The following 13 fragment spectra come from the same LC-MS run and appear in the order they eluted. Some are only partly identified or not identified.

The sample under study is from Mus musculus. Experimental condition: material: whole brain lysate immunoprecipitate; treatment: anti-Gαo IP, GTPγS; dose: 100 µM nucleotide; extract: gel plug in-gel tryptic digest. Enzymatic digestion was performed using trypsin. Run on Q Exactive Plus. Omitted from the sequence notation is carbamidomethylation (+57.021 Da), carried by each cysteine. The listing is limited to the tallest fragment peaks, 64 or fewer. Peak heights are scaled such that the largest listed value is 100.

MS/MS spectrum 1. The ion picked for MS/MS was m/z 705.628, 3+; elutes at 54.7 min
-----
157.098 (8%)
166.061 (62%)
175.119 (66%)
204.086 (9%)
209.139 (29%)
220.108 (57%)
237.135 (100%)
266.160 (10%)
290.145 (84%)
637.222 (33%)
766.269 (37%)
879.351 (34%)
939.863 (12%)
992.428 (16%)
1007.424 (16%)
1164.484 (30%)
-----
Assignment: unassigned

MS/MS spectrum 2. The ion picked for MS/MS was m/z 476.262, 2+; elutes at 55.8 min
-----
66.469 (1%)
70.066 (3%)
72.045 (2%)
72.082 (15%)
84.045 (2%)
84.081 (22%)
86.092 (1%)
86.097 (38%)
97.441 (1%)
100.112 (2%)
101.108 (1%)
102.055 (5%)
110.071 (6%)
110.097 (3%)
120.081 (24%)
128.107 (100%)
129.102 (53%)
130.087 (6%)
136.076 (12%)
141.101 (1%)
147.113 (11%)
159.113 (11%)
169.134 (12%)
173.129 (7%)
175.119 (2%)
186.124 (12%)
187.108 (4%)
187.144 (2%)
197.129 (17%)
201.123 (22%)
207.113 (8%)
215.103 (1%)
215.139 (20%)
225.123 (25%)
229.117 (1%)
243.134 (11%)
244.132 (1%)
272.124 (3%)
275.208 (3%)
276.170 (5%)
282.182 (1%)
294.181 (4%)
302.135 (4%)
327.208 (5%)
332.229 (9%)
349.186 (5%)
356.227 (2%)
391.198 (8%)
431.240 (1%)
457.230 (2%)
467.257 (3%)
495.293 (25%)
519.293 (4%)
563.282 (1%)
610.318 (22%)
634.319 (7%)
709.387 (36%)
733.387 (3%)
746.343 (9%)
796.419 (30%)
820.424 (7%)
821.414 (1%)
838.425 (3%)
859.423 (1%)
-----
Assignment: [+42.0106]-LSVDYGKK [0.85]
Formula: C43H70N10O14
Cleavages seen: 7 of 7
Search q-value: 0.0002
Interpreted peaks:
-----
66.469 (1%) "?"
70.066 (3%) "?"
72.045 (2%) "?"
72.082 (15%) "Imm-V"
84.045 (2%) "?"
84.081 (22%) "Imm-K-NH3"
86.092 (1%) "?"
86.097 (38%) "Imm-L/I"
97.441 (1%) "?"
100.112 (2%) "?"
101.108 (1%) "Imm-K"
102.055 (5%) "?"
110.071 (6%) "?"
110.097 (3%) "?"
120.081 (24%) "?"
128.107 (100%) "a_1"
129.102 (53%) "y_1-H2O"
130.087 (6%) "y_1-NH3"
136.076 (12%) "Imm-Y"
141.101 (1%) "?"
147.113 (11%) "y_1"
159.113 (11%) "internal SV-CO"
169.134 (12%) "?"
173.129 (7%) "?"
175.119 (2%) "?"
186.124 (12%) "internal GK"
187.108 (4%) "internal SV"
187.144 (2%) "?"
197.129 (17%) "?"
201.123 (22%) "?"
207.113 (8%) "?"
215.103 (1%) "internal VD"
215.139 (20%) "a_2"
225.123 (25%) "b_2-H2O"
229.117 (1%) "?"
243.134 (11%) "b_2"
244.132 (1%) "?"
272.124 (3%) "?"
275.208 (3%) "y_2"
276.170 (5%) "?"
282.182 (1%) "?"
294.181 (4%) "?"
302.135 (4%) "internal SVD"
327.208 (5%) "?"
332.229 (9%) "y_3"
349.186 (5%) "internal YGK"
356.227 (2%) "?"
391.198 (8%) "?"
431.240 (1%) "?"
457.230 (2%) "b_4"
467.257 (3%) "parent-H2O²⁺"
495.293 (25%) "y_4"
519.293 (4%) "?"
563.282 (1%) "?"
610.318 (22%) "y_5"
634.319 (7%) "?"
709.387 (36%) "y_6"
733.387 (3%) "?"
746.343 (9%) "?"
796.419 (30%) "y_7"
820.424 (7%) "?"
821.414 (1%) "?"
838.425 (3%) "?"
859.423 (1%) "?"
-----

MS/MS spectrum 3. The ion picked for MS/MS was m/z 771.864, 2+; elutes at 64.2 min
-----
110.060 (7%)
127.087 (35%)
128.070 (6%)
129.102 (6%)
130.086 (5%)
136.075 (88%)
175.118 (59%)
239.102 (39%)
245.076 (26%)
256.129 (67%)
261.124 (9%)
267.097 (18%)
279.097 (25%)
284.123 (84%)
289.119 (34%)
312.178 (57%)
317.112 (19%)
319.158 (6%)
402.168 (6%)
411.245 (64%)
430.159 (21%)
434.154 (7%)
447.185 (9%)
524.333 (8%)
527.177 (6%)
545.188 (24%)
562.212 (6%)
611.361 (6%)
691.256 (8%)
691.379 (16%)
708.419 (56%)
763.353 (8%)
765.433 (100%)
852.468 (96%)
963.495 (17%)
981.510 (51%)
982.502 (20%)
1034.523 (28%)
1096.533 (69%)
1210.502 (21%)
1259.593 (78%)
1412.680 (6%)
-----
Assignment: [+26.0157]-QEYDESGPSIVHR [0.80]
Interpreted peaks:
-----
110.060 (7%) "?"
127.087 (35%) "a_1"
128.070 (6%) "?"
129.102 (6%) "?"
130.086 (5%) "?"
136.075 (88%) "Imm-Y"
175.118 (59%) "y_1"
239.102 (39%) "?"
245.076 (26%) "internal DE"
256.129 (67%) "a_2"
261.124 (9%) "?"
267.097 (18%) "b_2-NH3"
279.097 (25%) "internal YD"
284.123 (84%) "b_2"
289.119 (34%) "?"
312.178 (57%) "y_2"
317.112 (19%) "?"
319.158 (6%) "?"
402.168 (6%) "?"
411.245 (64%) "y_3"
430.159 (21%) "b_3-NH3"
434.154 (7%) "?"
447.185 (9%) "b_3"
524.333 (8%) "y_4"
527.177 (6%) "?"
545.188 (24%) "b_4-NH3"
562.212 (6%) "b_4"
611.361 (6%) "y_5"
691.256 (8%) "b_5"
691.379 (16%) "y_6-NH3"
708.419 (56%) "y_6"
763.353 (8%) "parent-NH3²⁺"
765.433 (100%) "y_7"
852.468 (96%) "y_8"
963.495 (17%) "y_9-H2O"
981.510 (51%) "y_9"
982.502 (20%) "?"
1034.523 (28%) "?"
1096.533 (69%) "y_10"
1210.502 (21%) "?"
1259.593 (78%) "y_11"
1412.680 (6%) "?"
-----

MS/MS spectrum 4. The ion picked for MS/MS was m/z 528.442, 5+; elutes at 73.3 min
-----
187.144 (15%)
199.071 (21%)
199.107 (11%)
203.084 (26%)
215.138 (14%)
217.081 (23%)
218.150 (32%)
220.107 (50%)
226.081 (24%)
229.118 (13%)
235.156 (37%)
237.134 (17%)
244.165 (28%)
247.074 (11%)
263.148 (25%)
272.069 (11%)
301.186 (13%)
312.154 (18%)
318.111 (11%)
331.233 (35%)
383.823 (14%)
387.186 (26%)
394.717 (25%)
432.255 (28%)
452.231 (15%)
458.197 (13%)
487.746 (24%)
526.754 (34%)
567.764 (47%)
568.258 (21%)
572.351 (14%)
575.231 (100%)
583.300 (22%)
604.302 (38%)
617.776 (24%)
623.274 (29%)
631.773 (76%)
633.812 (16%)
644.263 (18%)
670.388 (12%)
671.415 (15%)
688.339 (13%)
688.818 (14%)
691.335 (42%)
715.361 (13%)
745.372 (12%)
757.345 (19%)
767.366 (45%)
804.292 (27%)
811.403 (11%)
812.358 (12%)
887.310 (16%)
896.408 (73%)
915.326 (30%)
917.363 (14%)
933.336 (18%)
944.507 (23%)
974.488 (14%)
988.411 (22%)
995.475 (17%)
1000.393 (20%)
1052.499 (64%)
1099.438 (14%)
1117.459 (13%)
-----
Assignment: no peptide assigned

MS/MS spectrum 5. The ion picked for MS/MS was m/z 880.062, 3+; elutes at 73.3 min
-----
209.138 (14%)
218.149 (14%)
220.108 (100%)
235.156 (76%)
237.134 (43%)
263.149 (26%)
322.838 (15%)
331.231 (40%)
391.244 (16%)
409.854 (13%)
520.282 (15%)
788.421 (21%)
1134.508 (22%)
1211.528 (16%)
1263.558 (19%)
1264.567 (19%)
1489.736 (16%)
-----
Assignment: [+26.0157]-VHKECCHGDLLECADDRADLAK [0.35]
Interpreted peaks:
-----
209.138 (14%) "?"
218.149 (14%) "y_2"
220.108 (100%) "?"
235.156 (76%) "a_2"
237.134 (43%) "?"
263.149 (26%) "b_2"
322.838 (15%) "?"
331.231 (40%) "y_3"
391.244 (16%) "b_3"
409.854 (13%) "?"
520.282 (15%) "b_4"
788.421 (21%) "y_7"
1134.508 (22%) "y_10"
1211.528 (16%) "?"
1263.558 (19%) "y_11"
1264.567 (19%) "y_11 isotope"
1489.736 (16%) "y_13"
-----

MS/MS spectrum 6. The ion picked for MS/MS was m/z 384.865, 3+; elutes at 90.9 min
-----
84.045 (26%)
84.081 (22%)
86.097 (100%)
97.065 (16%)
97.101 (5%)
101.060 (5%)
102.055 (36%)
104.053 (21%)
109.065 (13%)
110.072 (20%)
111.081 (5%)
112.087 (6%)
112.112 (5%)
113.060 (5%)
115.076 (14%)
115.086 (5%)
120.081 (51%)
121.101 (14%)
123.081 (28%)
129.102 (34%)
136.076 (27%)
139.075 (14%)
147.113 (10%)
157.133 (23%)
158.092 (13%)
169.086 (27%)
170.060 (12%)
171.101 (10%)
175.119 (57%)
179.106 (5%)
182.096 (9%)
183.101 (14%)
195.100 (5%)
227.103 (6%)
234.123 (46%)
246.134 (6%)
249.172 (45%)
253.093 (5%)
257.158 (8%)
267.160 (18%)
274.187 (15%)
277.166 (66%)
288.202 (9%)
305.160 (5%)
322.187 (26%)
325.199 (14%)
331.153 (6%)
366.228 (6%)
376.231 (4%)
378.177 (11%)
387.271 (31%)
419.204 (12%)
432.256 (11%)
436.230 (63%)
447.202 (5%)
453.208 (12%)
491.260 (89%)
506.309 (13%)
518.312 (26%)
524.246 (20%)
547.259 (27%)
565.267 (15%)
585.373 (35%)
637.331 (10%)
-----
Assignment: [+26.0157]-LHVDPENFR [0.85]
Cleavages seen: 7 of 8
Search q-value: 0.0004
Interpreted peaks:
-----
84.045 (26%) "Imm-E-H2O"
84.081 (22%) "?"
86.097 (100%) "Imm-L/I"
97.065 (16%) "?"
97.101 (5%) "?"
101.060 (5%) "?"
102.055 (36%) "Imm-E"
104.053 (21%) "?"
109.065 (13%) "?"
110.072 (20%) "Imm-H"
111.081 (5%) "?"
112.087 (6%) "Imm-R-NH3"
112.112 (5%) "a_1"
113.060 (5%) "?"
115.076 (14%) "?"
115.086 (5%) "?"
120.081 (51%) "Imm-F"
121.101 (14%) "?"
123.081 (28%) "?"
129.102 (34%) "?"
136.076 (27%) "?"
139.075 (14%) "?"
147.113 (10%) "?"
157.133 (23%) "?"
158.092 (13%) "y_1-NH3"
169.086 (27%) "?"
170.060 (12%) "?"
171.101 (10%) "?"
175.119 (57%) "y_1"
179.106 (5%) "?"
182.096 (9%) "?"
183.101 (14%) "?"
195.100 (5%) "?"
227.103 (6%) "internal PE"
234.123 (46%) "?"
246.134 (6%) "b_4²⁺"
249.172 (45%) "a_2"
253.093 (5%) "?"
257.158 (8%) "?"
267.160 (18%) "?"
274.187 (15%) "?"
277.166 (66%) "b_2"
288.202 (9%) "?"
305.160 (5%) "y_2-NH3"
322.187 (26%) "y_2"
325.199 (14%) "?"
331.153 (6%) "?"
366.228 (6%) "?"
376.231 (4%) "b_3"
378.177 (11%) "?"
387.271 (31%) "?"
419.204 (12%) "y_3-NH3"
432.256 (11%) "?"
436.230 (63%) "y_3"
447.202 (5%) "?"
453.208 (12%) "?"
491.260 (89%) "b_4"
506.309 (13%) "?"
518.312 (26%) "?"
524.246 (20%) "?"
547.259 (27%) "y_4-H2O"
565.267 (15%) "y_4"
585.373 (35%) "?"
637.331 (10%) "?"
-----

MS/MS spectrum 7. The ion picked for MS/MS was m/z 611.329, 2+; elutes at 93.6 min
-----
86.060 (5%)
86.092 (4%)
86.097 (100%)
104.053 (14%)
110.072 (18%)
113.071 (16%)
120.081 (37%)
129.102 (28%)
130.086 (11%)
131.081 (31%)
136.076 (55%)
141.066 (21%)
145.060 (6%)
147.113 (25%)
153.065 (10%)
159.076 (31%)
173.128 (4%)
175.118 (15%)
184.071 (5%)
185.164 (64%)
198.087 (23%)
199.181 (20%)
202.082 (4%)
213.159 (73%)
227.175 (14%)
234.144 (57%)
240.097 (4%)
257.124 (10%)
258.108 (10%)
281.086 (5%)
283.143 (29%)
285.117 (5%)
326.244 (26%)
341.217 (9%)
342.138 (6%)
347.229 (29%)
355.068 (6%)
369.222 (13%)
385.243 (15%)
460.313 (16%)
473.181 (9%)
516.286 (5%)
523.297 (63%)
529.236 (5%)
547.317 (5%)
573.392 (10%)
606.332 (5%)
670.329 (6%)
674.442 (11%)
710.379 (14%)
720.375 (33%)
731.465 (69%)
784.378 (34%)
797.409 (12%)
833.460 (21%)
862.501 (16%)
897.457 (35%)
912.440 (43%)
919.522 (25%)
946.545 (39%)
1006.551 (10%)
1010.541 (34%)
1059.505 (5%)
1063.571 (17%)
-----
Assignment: GTGSGMGTLLISK [0.99]
Formula: C51H92N14O18S
Cleavages seen: 11 of 12
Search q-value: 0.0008
Termini: one end was not made by the enzyme
Interpreted peaks:
-----
86.060 (5%) "?"
86.092 (4%) "?"
86.097 (100%) "Imm-L/I"
104.053 (14%) "Imm-M"
110.072 (18%) "?"
113.071 (16%) "?"
120.081 (37%) "?"
129.102 (28%) "y_1-H2O"
130.086 (11%) "y_1-NH3"
131.081 (31%) "a_2"
136.076 (55%) "?"
141.066 (21%) "b_2-H2O"
145.060 (6%) "internal GS"
147.113 (25%) "y_1"
153.065 (10%) "?"
159.076 (31%) "b_2"
173.128 (4%) "?"
175.118 (15%) "?"
184.071 (5%) "internal GSG-H2O"
185.164 (64%) "?"
198.087 (23%) "b_3-H2O"
199.181 (20%) "internal LL-CO"
202.082 (4%) "internal GSG"
213.159 (73%) "?"
227.175 (14%) "internal LL"
234.144 (57%) "y_2"
240.097 (4%) "?"
257.124 (10%) "?"
258.108 (10%) "?"
281.086 (5%) "?"
283.143 (29%) "?"
285.117 (5%) "b_4-H2O"
326.244 (26%) "?"
341.217 (9%) "?"
342.138 (6%) "b_5-H2O"
347.229 (29%) "y_3"
355.068 (6%) "?"
369.222 (13%) "?"
385.243 (15%) "internal GTLL"
460.313 (16%) "y_4"
473.181 (9%) "b_6-H2O"
516.286 (5%) "?"
523.297 (63%) "?"
529.236 (5%) "?"
547.317 (5%) "?"
573.392 (10%) "y_5"
606.332 (5%) "?"
670.329 (6%) "?"
674.442 (11%) "y_6"
710.379 (14%) "?"
720.375 (33%) "?"
731.465 (69%) "y_7"
784.378 (34%) "?"
797.409 (12%) "?"
833.460 (21%) "?"
862.501 (16%) "y_8"
897.457 (35%) "?"
912.440 (43%) "?"
919.522 (25%) "y_9"
946.545 (39%) "?"
1006.551 (10%) "y_10"
1010.541 (34%) "?"
1059.505 (5%) "?"
1063.571 (17%) "y_11"
-----

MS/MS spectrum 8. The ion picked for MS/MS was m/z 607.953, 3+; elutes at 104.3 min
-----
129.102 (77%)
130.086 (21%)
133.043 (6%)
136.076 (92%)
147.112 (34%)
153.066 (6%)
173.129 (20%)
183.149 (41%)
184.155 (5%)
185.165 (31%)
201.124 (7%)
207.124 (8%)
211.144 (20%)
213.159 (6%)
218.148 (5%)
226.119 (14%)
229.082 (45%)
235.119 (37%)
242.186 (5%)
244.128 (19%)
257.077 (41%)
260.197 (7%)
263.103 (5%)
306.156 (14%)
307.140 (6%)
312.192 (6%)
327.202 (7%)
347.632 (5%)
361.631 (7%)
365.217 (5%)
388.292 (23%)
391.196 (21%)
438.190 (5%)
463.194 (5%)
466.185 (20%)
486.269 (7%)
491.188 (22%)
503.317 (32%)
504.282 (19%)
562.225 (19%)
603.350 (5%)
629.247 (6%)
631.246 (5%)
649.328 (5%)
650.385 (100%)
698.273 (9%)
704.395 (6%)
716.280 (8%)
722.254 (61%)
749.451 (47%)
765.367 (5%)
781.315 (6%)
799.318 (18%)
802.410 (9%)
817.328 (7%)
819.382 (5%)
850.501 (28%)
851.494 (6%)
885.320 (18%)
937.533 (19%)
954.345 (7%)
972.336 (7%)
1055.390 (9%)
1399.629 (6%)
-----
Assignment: [+26.0157]-DDPHACYSTVFDKLK [0.85]
Cleavages seen: 12 of 14
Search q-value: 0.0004
Taxon: Bos taurus
Interpreted peaks:
-----
129.102 (77%) "y_1-H2O"
130.086 (21%) "y_1-NH3"
133.043 (6%) "Imm-C(cam)"
136.076 (92%) "Imm-Y"
147.112 (34%) "y_1"
153.066 (6%) "?"
173.129 (20%) "internal TV-CO"
183.149 (41%) "?"
184.155 (5%) "?"
185.165 (31%) "?"
201.124 (7%) "internal TV"
207.124 (8%) "internal PH-CO"
211.144 (20%) "?"
213.159 (6%) "?"
218.148 (5%) "?"
226.119 (14%) "?"
229.082 (45%) "a_2"
235.119 (37%) "internal PH"
242.186 (5%) "y_2-H2O"
244.128 (19%) "internal DK"
257.077 (41%) "b_2"
260.197 (7%) "y_2"
263.103 (5%) "internal FD"
306.156 (14%) "internal PHA"
307.140 (6%) "?"
312.192 (6%) "?"
327.202 (7%) "?"
347.632 (5%) "?"
361.631 (7%) "b_6²⁺"
365.217 (5%) "?"
388.292 (23%) "y_3"
391.196 (21%) "internal FDK"
438.190 (5%) "?"
463.194 (5%) "a_4"
466.185 (20%) "internal PHAC"
486.269 (7%) "?"
491.188 (22%) "b_4"
503.317 (32%) "y_4"
504.282 (19%) "internal FDKL"
562.225 (19%) "b_5"
603.350 (5%) "?"
629.247 (6%) "internal PHACY"
631.246 (5%) "?"
649.328 (5%) "?"
650.385 (100%) "y_5"
698.273 (9%) "?"
704.395 (6%) "?"
716.280 (8%) "internal PHACYS"
722.254 (61%) "b_6"
749.451 (47%) "y_6"
765.367 (5%) "?"
781.315 (6%) "?"
799.318 (18%) "?"
802.410 (9%) "?"
817.328 (7%) "?"
819.382 (5%) "?"
850.501 (28%) "y_7"
851.494 (6%) "?"
885.320 (18%) "b_7"
937.533 (19%) "y_8"
954.345 (7%) "b_8-H2O"
972.336 (7%) "?"
1055.390 (9%) "b_9-H2O"
1399.629 (6%) "?"
-----

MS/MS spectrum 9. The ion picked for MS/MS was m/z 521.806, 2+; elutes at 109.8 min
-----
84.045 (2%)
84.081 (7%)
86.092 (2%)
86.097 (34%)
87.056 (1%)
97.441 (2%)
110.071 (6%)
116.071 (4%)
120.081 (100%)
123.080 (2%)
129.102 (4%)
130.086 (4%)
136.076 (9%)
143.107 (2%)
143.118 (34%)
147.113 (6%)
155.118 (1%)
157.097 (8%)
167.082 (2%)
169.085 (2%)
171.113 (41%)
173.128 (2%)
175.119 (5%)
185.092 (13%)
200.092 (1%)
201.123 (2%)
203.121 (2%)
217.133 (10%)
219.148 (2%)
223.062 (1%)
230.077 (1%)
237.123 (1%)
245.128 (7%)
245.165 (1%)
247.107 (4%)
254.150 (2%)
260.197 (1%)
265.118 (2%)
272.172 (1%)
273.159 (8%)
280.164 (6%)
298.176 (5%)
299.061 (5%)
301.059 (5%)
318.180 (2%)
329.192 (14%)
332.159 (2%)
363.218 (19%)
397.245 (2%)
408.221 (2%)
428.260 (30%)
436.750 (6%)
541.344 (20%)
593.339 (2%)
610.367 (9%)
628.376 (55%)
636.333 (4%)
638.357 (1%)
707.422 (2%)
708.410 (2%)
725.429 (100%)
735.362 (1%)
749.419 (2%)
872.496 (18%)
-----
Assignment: AVFPSIVGRP [0.99]
Formula: C49H79N13O12
Cleavages seen: 8 of 9
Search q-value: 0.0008
Termini: one end was not made by the enzyme
Interpreted peaks:
-----
84.045 (2%) "?"
84.081 (7%) "?"
86.092 (2%) "?"
86.097 (34%) "Imm-L/I"
87.056 (1%) "?"
97.441 (2%) "?"
110.071 (6%) "?"
116.071 (4%) "y_1"
120.081 (100%) "Imm-F"
123.080 (2%) "?"
129.102 (4%) "internal VG-CO"
130.086 (4%) "?"
136.076 (9%) "?"
143.107 (2%) "?"
143.118 (34%) "a_2"
147.113 (6%) "?"
155.118 (1%) "?"
157.097 (8%) "internal VG"
167.082 (2%) "internal PS-H2O"
169.085 (2%) "?"
171.113 (41%) "b_2"
173.128 (2%) "internal SI-CO"
175.119 (5%) "?"
185.092 (13%) "internal PS"
200.092 (1%) "?"
201.123 (2%) "internal SI"
203.121 (2%) "?"
217.133 (10%) "internal FP-CO"
219.148 (2%) "?"
223.062 (1%) "?"
230.077 (1%) "?"
237.123 (1%) "?"
245.128 (7%) "internal FP"
245.165 (1%) "?"
247.107 (4%) "?"
254.150 (2%) "?"
260.197 (1%) "?"
265.118 (2%) "?"
272.172 (1%) "y_2"
273.159 (8%) "?"
280.164 (6%) "internal PSI-H2O"
298.176 (5%) "internal PSI"
299.061 (5%) "?"
301.059 (5%) "?"
318.180 (2%) "b_3"
329.192 (14%) "y_3"
332.159 (2%) "internal FPS"
363.218 (19%) "y_7²⁺"
397.245 (2%) "internal PSIV"
408.221 (2%) "?"
428.260 (30%) "y_4"
436.750 (6%) "y_8²⁺"
541.344 (20%) "y_5"
593.339 (2%) "?"
610.367 (9%) "y_6-H2O"
628.376 (55%) "y_6"
636.333 (4%) "?"
638.357 (1%) "?"
707.422 (2%) "y_7-H2O"
708.410 (2%) "?"
725.429 (100%) "y_7"
735.362 (1%) "?"
749.419 (2%) "?"
872.496 (18%) "y_8"
-----

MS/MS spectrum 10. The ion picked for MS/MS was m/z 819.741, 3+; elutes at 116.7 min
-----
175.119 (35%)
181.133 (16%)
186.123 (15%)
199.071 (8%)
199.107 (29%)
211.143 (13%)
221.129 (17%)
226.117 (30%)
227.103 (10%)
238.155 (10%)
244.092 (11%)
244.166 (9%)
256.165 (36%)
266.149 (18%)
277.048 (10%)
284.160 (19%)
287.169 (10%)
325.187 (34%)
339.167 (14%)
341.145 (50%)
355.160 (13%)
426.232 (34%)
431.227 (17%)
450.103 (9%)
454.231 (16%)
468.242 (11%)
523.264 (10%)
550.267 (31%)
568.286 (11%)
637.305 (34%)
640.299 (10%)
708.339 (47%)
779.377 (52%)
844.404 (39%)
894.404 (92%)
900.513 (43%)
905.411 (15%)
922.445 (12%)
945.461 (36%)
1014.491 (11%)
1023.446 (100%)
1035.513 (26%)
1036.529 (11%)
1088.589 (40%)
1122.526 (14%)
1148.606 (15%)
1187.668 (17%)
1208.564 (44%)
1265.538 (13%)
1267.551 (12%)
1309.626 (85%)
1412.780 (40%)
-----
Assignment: [+42.0106]-QLFHPEQLITGKEDAANNYAR [0.80]
Interpreted peaks:
-----
175.119 (35%) "y_1"
181.133 (16%) "?"
186.123 (15%) "internal GK"
199.071 (8%) "?"
199.107 (29%) "internal PE-CO"
211.143 (13%) "?"
221.129 (17%) "?"
226.117 (30%) "?"
227.103 (10%) "internal PE"
238.155 (10%) "?"
244.092 (11%) "?"
244.166 (9%) "?"
256.165 (36%) "a_2"
266.149 (18%) "b_2-H2O"
277.048 (10%) "?"
284.160 (19%) "b_2"
287.169 (10%) "internal TGK"
325.187 (34%) "?"
339.167 (14%) "?"
341.145 (50%) "?"
355.160 (13%) "internal PEQ"
426.232 (34%) "?"
431.227 (17%) "b_3"
450.103 (9%) "?"
454.231 (16%) "?"
468.242 (11%) "internal PEQL"
523.264 (10%) "y_4"
550.267 (31%) "?"
568.286 (11%) "b_4"
637.305 (34%) "y_5"
640.299 (10%) "?"
708.339 (47%) "y_6"
779.377 (52%) "y_7"
844.404 (39%) "?"
894.404 (92%) "y_8"
900.513 (43%) "?"
905.411 (15%) "b_7-NH3"
922.445 (12%) "b_7"
945.461 (36%) "y_17²⁺"
1014.491 (11%) "?"
1023.446 (100%) "y_9"
1035.513 (26%) "b_8"
1036.529 (11%) "?"
1088.589 (40%) "?"
1122.526 (14%) "?"
1148.606 (15%) "b_9"
1187.668 (17%) "?"
1208.564 (44%) "y_11"
1265.538 (13%) "?"
1267.551 (12%) "?"
1309.626 (85%) "?"
1412.780 (40%) "?"
-----

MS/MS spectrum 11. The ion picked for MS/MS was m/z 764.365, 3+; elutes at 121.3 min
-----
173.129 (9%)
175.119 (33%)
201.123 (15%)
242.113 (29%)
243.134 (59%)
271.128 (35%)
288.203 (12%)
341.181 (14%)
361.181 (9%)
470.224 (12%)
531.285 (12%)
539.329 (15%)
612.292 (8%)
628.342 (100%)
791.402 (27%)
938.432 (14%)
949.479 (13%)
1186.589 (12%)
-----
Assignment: LEELSRVM[+15.9949]HDEVSDTEN[+0.9840]IR at M+2 [0.40] or LEELSRVM[+15.9949]HDEVSDTENIR at M+3 [0.20]
Either deamidation, or the instrument picked a heavier isotope.
Interpreted peaks, taking the likeliest candidate:
-----
173.129 (9%) "?"
175.119 (33%) "y_1"
201.123 (15%) "?"
242.113 (29%) "?"
243.134 (59%) "b_2"
271.128 (35%) "?"
288.203 (12%) "y_2"
341.181 (14%) "?"
361.181 (9%) "?"
470.224 (12%) "?"
531.285 (12%) "?"
539.329 (15%) "?"
612.292 (8%) "?"
628.342 (100%) "?"
791.402 (27%) "?"
938.432 (14%) "?"
949.479 (13%) "?"
1186.589 (12%) "?"
-----

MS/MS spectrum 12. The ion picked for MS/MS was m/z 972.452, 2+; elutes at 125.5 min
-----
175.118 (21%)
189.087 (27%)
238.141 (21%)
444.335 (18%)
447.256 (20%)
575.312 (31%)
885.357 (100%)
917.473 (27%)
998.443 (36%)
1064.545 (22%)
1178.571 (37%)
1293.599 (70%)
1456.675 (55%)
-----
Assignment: TSIDAYDNFDNISLAQ[+0.9840]R [0.90]
Formula: C83H126N22O32
Cleavages seen: 8 of 16
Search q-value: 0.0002
Interpreted peaks:
-----
175.118 (21%) "y_1"
189.087 (27%) "b_2"
238.141 (21%) "?"
444.335 (18%) "?"
447.256 (20%) "?"
575.312 (31%) "y_5"
885.357 (100%) "?"
917.473 (27%) "y_8"
998.443 (36%) "?"
1064.545 (22%) "y_9"
1178.571 (37%) "y_10"
1293.599 (70%) "y_11"
1456.675 (55%) "y_12"
-----

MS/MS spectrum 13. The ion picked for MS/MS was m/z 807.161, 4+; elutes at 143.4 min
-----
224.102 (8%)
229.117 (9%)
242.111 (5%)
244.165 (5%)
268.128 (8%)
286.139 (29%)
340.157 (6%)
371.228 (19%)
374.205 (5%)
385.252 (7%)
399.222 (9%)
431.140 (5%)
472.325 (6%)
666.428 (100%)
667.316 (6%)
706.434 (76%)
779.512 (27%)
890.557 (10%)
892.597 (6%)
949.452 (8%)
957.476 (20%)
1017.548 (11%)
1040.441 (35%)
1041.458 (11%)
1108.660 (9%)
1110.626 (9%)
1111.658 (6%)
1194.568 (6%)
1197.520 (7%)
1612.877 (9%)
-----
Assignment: [+26.0157]-TTGIVM[+15.9949]DSGDGVTHTVPIYEGYALPHAILR [0.35]
Interpreted peaks:
-----
224.102 (8%) "?"
229.117 (9%) "b_2"
242.111 (5%) "?"
244.165 (5%) "?"
268.128 (8%) "b_3-H2O"
286.139 (29%) "b_3"
340.157 (6%) "?"
371.228 (19%) "a_4"
374.205 (5%) "internal PIY"
385.252 (7%) "?"
399.222 (9%) "b_4"
431.140 (5%) "?"
472.325 (6%) "y_4"
666.428 (100%) "?"
667.316 (6%) "?"
706.434 (76%) "y_6"
779.512 (27%) "?"
890.557 (10%) "y_8"
892.597 (6%) "?"
949.452 (8%) "?"
957.476 (20%) "?"
1017.548 (11%) "y_18-NH3²⁺"
1040.441 (35%) "?"
1041.458 (11%) "?"
1108.660 (9%) "?"
1110.626 (9%) "y_10"
1111.658 (6%) "?"
1194.568 (6%) "?"
1197.520 (7%) "?"
1612.877 (9%) "y_14"
-----